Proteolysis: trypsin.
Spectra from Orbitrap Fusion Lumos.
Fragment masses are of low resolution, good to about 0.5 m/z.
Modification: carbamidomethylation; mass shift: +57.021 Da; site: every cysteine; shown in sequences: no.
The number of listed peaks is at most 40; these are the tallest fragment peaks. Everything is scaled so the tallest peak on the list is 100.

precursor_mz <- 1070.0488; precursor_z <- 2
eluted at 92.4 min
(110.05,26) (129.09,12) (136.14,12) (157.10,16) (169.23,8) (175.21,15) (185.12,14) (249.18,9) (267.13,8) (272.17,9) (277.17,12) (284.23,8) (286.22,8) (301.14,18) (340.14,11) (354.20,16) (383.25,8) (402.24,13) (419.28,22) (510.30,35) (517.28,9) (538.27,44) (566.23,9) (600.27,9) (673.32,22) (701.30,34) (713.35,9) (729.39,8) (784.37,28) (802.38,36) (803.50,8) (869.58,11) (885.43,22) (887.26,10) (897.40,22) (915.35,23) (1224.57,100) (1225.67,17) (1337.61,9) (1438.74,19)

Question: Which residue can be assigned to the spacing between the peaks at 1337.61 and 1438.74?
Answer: Measured gap 101.13 versus residue mass 101.05: a match to threonine (T).

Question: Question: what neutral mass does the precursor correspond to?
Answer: The m/z less the proton mass (1.00728), all multiplied by 2, is 2138.083 Da.

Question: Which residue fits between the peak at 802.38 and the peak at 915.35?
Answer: A difference of 112.97 is observed; it matches leucine or isoleucine (L/I), residue mass 113.08.

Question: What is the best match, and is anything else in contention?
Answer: AISEHYTIPLEGVYFPFR
Match confidence: firm, 99%
Also possible: none in contention

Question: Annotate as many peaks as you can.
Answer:
  175.21 y1
  419.28 y3
  566.23 y4
  729.39 y5
  885.43 y7
  1224.57 y10
  1337.61 y11
  1438.74 y12
  185.12 b2
  272.17 b3
  538.27 b5
  701.30 b6
  802.38 b7
  915.35 b8
  402.24 y3-NH3
  383.25 b4-H2O
  784.37 b7-H2O
  897.40 b8-H2O
  510.30 a5
  673.32 a6
  157.10 a2 or y1-H2O
  110.05 imm(H)
  136.14 imm(Y)
  803.50 b7 isotope
  1225.67 y10 isotope

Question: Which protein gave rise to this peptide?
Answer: Uncharacterized protein (SPN3US_0069, G5DEG2), residues 108 to 125.